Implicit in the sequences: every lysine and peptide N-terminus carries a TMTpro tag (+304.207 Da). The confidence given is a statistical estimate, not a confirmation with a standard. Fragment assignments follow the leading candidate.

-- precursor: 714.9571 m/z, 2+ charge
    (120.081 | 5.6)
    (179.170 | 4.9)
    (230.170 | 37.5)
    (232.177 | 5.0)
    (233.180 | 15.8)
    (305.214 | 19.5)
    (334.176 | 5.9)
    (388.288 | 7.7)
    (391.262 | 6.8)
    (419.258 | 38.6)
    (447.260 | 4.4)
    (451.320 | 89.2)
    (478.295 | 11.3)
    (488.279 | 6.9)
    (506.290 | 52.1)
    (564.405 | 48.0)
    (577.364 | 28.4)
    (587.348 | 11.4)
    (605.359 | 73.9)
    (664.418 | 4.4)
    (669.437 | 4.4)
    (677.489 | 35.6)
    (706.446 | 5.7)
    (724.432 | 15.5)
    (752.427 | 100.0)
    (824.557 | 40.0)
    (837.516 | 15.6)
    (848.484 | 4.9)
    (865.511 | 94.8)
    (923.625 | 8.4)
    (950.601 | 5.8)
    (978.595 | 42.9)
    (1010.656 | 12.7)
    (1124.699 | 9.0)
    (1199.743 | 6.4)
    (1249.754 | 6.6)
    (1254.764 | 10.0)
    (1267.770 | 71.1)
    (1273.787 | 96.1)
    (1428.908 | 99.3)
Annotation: 451.32 -> y1; 564.41 -> y2; 677.49 -> y3; 824.56 -> y4; 923.63 -> y5; 1010.66 -> y6; 419.26 -> b1; 506.29 -> b2; 605.36 -> b3; 752.43 -> b4; 865.51 -> b5; 978.60 -> b6; 488.28 -> b2-18; 587.35 -> b3-18; 848.48 -> b5-17; 391.26 -> a1; 478.30 -> a2; 577.36 -> a3; 724.43 -> a4; 837.52 -> a5; 950.60 -> a6; 706.45 -> p-17^2; 1428.91 -> p; 334.18 -> SVF internal; 447.26 -> SVFL internal; 120.08 -> imm(F); 305.21 -> cleaved tag
Best candidate: NSVFLIK 99%
Mods: only the fixed ones
Formula: C55[13C]14H115N11[15N]4O16
Calculated mass: 1427.8997 Da
Precursor error: -0.1 ppm
Intensity explained: 76%
Backbone bonds with an ion: 6 of 6
Protein's organism: Homo sapiens
Precursor neutral mass: 1427.900 Da
Termini: one end was not made by the enzyme

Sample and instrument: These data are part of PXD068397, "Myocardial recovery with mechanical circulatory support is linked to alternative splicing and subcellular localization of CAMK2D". The specimen is from Homo sapiens. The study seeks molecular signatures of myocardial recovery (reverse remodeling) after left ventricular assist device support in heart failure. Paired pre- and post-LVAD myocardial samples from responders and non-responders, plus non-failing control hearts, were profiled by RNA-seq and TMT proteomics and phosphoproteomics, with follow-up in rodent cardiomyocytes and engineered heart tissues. Peptides were generated by digestion with trypsin. The spectra were recorded on Q Exactive HF-X. Processing: isotope clusters collapsed and converted to charge 1; other peaks left as measured.